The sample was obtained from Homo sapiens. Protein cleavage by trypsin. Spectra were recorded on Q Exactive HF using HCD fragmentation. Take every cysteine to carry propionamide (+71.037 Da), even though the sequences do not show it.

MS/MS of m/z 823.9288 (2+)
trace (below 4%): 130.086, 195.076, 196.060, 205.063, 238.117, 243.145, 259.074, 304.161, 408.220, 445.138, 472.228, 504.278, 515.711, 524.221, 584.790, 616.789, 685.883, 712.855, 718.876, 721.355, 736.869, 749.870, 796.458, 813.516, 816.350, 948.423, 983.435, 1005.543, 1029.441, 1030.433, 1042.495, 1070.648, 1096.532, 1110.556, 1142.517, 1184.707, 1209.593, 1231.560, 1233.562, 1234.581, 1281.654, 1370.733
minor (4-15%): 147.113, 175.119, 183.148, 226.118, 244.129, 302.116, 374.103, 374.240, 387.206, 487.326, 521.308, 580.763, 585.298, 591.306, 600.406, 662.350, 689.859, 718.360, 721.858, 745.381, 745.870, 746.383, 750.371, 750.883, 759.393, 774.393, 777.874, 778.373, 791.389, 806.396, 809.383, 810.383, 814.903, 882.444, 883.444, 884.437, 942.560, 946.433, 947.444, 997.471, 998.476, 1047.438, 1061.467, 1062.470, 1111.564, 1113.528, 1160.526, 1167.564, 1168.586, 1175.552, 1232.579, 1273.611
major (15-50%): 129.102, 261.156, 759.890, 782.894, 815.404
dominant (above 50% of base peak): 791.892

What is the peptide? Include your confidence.
EM[Oxidation]DANKENVILINK
Conf.: near certain

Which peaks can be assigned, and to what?
129.102 is y1-H2O, 130.086 is y1-NH3, 147.113 is y1, 243.145 is y2-H2O, 244.129 is y2-NH3, 259.074 is b2-H2O, 261.156 is y2, 374.103 is b3-H2O, 374.240 is y3, 445.138 is b4-H2O, 487.326 is y4, 515.711 is b9-NH3++, 524.221 is b9++, 580.763 is b10++, 600.406 is y5, 685.883 is y12++, 750.883 is b13++, 759.393 is y13++, 813.516 is y7, 814.903 is prec-H2O++, 815.404 is prec-NH3++, 942.560 is y8, 983.435 is b9-CH4SO, 1029.441 is b9-H2O, 1030.433 is b9-NH3, 1047.438 is b9, 1070.648 is y9, 1142.517 is b10-H2O, 1160.526 is b10, 1184.707 is y10, 1273.611 is b11

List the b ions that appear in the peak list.
b9, b10, b11 and b13.

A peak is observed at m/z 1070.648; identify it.
The peak at m/z 1070.648 is assigned to y9, which represents the last 9 residues (KENVILINK), charge 1+.

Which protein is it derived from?
Large subunit GTPase 1 homolog (LSG1, Q9H089), residues 200 to 213.

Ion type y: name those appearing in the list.
y1, y2, y3, y4, y5, y7, y8, y9, y10, y12 and y13.